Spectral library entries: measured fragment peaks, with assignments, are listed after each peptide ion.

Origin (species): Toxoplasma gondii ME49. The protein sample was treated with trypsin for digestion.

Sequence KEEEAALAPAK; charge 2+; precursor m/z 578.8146
BEGIN PEAKS
mz=147.113 int=22 (y_1)
mz=169.097 int=6 (int(AP))
mz=175.119 int=6
mz=195.113 int=4
mz=218.150 int=7 (y_2)
mz=222.124 int=7
mz=240.134 int=32 (b_2-H2O)
mz=258.145 int=8 (b_2)
mz=297.192 int=5 (y_3-H2O)
mz=315.203 int=100 (y_3)
mz=386.240 int=23 (y_4)
mz=387.188 int=5 (b_3)
mz=441.162 int=5
mz=472.756 int=6
mz=490.085 int=12
mz=490.250 int=6
mz=496.757 int=5 (b_10-H2O(2+))
mz=498.219 int=5 (b_4-H2O)
mz=499.325 int=11 (y_5)
mz=501.223 int=5
mz=516.229 int=4 (b_4)
mz=531.567 int=13
mz=534.291 int=4
mz=537.645 int=6
mz=537.794 int=6
mz=541.409 int=15
mz=543.819 int=4
mz=546.277 int=9
mz=546.809 int=12
mz=549.986 int=16
mz=554.435 int=6
mz=560.744 int=5
mz=561.291 int=5
mz=569.735 int=7
mz=569.791 int=41
mz=570.300 int=63 (precursor-NH3(2+))
mz=570.361 int=19 (y_6)
mz=574.434 int=4
mz=585.287 int=7
mz=587.267 int=5 (b_5)
mz=603.109 int=7
mz=603.794 int=7
mz=625.282 int=5
mz=637.310 int=8
mz=641.398 int=26 (y_7)
mz=643.293 int=5
mz=658.304 int=15 (b_6)
mz=661.261 int=7
mz=714.328 int=6
mz=770.442 int=16 (y_8)
mz=771.389 int=16 (b_7)
mz=780.355 int=7
mz=814.432 int=10 (a_8)
mz=815.879 int=5
mz=824.414 int=5 (b_8-H2O)
mz=825.404 int=8 (b_8-NH3)
mz=831.429 int=5
mz=842.425 int=55 (b_8)
mz=862.386 int=14
mz=881.475 int=4 (y_9-H2O)
mz=899.484 int=68 (y_9)
mz=939.481 int=5 (b_9)
mz=1010.516 int=23 (b_10)
mz=1028.526 int=69 (y_10)
END PEAKS
Certainty: confident